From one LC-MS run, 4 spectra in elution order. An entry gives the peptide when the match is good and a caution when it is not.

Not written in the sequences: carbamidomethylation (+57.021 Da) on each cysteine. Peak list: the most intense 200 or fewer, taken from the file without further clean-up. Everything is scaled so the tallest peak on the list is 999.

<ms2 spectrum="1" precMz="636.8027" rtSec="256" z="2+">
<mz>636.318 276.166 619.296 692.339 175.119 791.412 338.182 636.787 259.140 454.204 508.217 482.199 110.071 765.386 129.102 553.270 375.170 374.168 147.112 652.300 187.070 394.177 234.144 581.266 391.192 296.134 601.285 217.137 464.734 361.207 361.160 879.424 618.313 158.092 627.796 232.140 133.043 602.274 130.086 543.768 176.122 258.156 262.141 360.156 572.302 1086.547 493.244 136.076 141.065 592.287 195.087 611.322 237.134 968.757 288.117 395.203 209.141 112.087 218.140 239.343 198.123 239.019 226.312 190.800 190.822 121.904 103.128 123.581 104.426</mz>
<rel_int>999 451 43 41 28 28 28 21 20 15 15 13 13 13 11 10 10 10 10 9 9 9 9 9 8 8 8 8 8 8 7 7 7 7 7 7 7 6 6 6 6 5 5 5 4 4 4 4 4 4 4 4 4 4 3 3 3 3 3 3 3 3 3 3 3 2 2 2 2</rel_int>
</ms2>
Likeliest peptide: none found

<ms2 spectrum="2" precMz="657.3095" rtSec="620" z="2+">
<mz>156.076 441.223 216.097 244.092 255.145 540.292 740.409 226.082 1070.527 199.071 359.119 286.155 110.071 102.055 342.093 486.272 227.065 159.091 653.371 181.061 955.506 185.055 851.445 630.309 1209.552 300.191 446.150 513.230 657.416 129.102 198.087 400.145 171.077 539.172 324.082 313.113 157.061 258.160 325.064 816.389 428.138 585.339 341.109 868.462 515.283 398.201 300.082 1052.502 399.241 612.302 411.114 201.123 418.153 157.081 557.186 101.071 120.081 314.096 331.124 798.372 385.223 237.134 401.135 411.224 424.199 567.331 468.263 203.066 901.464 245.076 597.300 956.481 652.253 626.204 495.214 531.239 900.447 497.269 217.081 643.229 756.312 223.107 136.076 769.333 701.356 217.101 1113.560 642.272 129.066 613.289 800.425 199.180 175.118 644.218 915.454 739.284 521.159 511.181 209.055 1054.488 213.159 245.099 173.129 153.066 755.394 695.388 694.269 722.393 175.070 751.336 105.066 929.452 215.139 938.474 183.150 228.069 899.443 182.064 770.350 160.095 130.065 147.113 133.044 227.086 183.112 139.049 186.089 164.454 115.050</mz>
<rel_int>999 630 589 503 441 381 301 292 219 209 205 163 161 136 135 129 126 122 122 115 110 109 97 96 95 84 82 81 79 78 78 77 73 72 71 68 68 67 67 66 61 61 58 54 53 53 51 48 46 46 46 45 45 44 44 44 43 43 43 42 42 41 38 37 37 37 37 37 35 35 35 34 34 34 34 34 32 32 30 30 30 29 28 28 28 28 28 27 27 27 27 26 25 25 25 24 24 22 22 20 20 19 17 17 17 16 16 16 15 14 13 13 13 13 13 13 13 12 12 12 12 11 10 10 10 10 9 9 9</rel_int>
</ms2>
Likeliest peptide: not identified

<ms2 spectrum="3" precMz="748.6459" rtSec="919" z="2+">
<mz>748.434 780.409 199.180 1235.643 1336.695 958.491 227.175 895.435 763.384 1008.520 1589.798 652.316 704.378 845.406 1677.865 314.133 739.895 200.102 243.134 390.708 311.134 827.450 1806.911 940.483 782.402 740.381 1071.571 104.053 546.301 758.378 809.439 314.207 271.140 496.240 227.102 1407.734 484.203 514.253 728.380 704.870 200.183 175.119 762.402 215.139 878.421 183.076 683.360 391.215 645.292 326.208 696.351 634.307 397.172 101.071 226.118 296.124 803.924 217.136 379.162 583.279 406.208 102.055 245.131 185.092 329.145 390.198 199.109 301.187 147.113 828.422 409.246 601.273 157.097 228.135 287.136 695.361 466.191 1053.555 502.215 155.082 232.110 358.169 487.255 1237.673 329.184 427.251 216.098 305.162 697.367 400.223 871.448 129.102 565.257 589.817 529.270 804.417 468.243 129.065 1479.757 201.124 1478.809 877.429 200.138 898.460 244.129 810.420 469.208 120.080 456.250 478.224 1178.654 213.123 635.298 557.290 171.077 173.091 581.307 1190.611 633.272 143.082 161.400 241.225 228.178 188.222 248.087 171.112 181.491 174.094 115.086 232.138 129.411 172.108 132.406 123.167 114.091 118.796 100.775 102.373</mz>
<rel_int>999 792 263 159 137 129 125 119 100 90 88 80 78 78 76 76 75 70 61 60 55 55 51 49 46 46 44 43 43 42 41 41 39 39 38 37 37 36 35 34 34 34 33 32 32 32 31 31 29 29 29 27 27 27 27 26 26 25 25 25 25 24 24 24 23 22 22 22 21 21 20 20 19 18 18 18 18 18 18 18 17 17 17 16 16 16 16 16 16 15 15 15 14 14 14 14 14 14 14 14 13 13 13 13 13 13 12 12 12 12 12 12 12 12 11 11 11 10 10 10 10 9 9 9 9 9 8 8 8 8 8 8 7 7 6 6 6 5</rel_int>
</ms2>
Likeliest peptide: none found

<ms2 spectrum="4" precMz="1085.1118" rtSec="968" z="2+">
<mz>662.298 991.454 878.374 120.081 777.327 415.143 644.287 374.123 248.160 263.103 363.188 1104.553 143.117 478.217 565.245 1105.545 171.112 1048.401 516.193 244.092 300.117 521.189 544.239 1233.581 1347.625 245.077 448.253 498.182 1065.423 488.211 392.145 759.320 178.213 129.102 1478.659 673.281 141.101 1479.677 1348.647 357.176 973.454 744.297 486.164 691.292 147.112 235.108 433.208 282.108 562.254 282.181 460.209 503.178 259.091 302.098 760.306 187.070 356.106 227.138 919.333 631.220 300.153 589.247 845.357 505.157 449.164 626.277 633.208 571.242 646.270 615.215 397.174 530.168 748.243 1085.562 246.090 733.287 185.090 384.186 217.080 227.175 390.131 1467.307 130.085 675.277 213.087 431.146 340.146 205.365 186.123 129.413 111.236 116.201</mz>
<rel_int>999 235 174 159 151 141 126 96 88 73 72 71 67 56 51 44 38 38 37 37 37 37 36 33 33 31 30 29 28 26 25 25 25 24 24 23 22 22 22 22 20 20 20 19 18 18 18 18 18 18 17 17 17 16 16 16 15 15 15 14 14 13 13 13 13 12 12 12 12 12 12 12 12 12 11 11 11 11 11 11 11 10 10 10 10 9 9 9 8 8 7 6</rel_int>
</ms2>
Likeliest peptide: unknown

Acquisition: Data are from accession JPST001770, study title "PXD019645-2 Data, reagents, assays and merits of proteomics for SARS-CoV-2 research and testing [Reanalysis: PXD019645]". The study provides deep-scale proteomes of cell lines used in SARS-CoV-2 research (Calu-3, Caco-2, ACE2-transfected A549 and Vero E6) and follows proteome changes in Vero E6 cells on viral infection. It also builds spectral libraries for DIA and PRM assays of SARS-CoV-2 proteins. Enzymatic digestion was performed using trypsin. The data come from Orbitrap Fusion Lumos.